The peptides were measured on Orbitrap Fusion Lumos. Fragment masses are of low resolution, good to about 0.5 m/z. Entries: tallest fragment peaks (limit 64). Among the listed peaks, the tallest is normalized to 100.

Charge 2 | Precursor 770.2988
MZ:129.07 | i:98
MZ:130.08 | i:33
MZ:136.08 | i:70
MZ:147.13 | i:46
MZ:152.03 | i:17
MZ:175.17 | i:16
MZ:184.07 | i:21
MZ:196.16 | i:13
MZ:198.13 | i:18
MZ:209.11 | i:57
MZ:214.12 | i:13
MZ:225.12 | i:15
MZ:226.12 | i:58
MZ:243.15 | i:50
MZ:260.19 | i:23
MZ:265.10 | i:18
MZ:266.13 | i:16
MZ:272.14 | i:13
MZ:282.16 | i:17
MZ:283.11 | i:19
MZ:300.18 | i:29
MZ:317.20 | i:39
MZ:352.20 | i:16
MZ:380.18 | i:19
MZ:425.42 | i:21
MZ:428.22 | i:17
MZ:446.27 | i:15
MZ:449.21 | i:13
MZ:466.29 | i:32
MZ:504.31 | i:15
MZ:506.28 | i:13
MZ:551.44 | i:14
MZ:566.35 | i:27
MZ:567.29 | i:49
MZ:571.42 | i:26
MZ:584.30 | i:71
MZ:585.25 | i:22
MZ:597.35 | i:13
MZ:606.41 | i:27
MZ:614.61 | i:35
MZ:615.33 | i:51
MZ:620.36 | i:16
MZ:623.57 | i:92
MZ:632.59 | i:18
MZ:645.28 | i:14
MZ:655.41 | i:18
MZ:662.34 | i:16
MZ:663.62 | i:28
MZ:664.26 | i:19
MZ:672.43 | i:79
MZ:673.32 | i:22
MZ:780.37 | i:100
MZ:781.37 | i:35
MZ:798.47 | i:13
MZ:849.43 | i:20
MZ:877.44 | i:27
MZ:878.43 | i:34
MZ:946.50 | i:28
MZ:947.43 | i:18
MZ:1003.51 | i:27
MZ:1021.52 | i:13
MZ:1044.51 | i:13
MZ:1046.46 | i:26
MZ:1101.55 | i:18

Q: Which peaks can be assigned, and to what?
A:
m/z 147.13: y1+ +K
m/z 260.19: y2+ +I
m/z 317.20: y3+ +G
m/z 446.27: y4+ +E
m/z 780.37: y6+ +S(+79.97)S(+79.97)
m/z 243.15: b2+ +NK
m/z 300.18: b3+ +G
m/z 129.07: y1-H2O+
m/z 428.22: y4-H2O+
m/z 878.43: y8-H3PO4+
m/z 664.26: y12-H3PO4++
m/z 225.12: b2-H2O+
m/z 226.12: b2-NH3+
m/z 282.16: b3-H2O+
m/z 283.11: b3-NH3+
m/z 380.18: b4-NH3+
m/z 466.29: b5-H3PO4+
m/z 662.34: b7-H3PO4+
m/z 272.14: a3+

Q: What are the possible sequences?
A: NKGPS(+79.97)PVS(+79.97)S(+79.97)EGIK
Reliability: 99%

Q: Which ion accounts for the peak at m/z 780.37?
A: At m/z 780.37 the ion is y6+, which denotes the last 6 residues (SSEGIK), charge 1+.

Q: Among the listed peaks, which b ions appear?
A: b2 and b3.

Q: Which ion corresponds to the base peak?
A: For m/z 780.37, the assignment is y6+: the last 6 residues (SSEGIK), charge 1+.